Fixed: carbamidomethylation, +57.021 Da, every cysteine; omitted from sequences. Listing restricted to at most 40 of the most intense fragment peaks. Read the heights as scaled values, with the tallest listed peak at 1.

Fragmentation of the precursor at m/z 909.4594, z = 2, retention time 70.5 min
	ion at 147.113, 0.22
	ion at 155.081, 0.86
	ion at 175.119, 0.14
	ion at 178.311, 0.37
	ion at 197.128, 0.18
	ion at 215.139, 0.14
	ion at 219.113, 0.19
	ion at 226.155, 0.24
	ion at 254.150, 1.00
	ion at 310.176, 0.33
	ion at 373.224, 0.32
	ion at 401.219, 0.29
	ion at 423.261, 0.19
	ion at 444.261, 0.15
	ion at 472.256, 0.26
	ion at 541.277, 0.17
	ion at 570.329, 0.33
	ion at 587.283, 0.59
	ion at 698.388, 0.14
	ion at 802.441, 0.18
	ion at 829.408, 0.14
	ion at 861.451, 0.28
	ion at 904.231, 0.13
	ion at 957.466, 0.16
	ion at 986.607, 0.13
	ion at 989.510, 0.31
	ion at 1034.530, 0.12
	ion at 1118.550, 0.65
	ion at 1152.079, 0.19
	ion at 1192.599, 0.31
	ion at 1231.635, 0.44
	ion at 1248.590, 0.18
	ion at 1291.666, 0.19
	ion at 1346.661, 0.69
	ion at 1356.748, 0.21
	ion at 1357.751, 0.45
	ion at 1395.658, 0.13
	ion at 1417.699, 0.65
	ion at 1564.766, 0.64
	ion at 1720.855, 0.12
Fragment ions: 147.113 y1, 310.176 y2, 423.261 y3, 570.329 y4, 698.388 y5, 861.451 y6, 989.510 y7, 1118.550 y8, 1231.635 y9, 1346.661 y10, 1417.699 y11, 1564.766 y12, 1720.855 y14, 155.081 b2, 254.150 b3, 401.219 b4, 472.256 b5, 587.283 b6, 829.408 b8, 957.466 b9, 1248.590 b11, 1395.658 b12, 226.155 a3, 373.224 a4, 444.261 a5, 219.113 internal-FA
Proposed peptides:
  PGVFADIEQYQFLYK 0.99
Mods: none; Elemental formula: C88H124N18O24; Matched intensity: 77%; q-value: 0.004; Protein match: Receptor-type tyrosine-protein phosphatase zeta (PTPRZ1, P23471); Position in protein: 2263-2277; Taxon: Homo sapiens; Neutral mass: 1816.904 Da; Stretches of unproven order: none

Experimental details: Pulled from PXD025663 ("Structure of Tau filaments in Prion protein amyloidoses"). The sample derives from Homo sapiens. Sample conditions: material: frontal cortex; clinical group: Alzheimer disease; extract: sarkosyl-insoluble Tau fraction. Enzyme used for proteolysis: trypsin. Spectra were acquired by HCD fragmentation; the instrument was Orbitrap Fusion Lumos.